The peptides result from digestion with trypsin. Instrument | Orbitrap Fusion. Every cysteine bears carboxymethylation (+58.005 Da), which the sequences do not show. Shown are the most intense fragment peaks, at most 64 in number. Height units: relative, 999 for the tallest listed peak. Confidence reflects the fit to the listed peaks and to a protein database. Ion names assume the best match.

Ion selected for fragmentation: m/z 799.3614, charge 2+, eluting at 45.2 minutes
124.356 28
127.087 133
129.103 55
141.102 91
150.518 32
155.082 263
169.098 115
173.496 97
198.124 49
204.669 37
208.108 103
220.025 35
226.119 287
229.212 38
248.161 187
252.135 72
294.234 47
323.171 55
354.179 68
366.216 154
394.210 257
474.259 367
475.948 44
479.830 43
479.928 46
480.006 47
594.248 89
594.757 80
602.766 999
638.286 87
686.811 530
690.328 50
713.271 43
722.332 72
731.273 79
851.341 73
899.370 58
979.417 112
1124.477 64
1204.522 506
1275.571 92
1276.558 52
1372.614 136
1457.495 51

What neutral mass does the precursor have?
First m/z − 1.00728, then × 2: 1596.708 Da.

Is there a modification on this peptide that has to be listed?
Nope.

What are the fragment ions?
ion	m/z
y2 +TK	248.161
y4 +PE	474.259
y6 +SE	690.328
y7 +C	851.341
y8 +Q	979.417
y10 +PQ	1204.522
y10²⁺	602.766
y11 +A	1275.571
y11²⁺	638.286
y12 +P	1372.614
y12²⁺	686.811
y13²⁺ +A	722.332
b2 +GP	155.082
b3 +A	226.119
b4 +P	323.171
b5 +A	394.210
b11	1124.477
y1-H2O	129.103
y10-NH3²⁺	594.248
b3-H2O	208.108
a2	127.087
a3	198.124
a5	366.216
int. PA-CO	141.102
int. PA	169.098
int. PQQ	354.179
int. PQQCSE	731.273

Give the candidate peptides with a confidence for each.
GPAPAPQQCSEPETK
Assignment confidence: almost certain, 99%
Alternative assignments: none in contention

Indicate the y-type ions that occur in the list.
y2, y4, y6, y7, y8, y10, y11, y12 and y13.

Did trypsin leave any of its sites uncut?
The peptide contains none.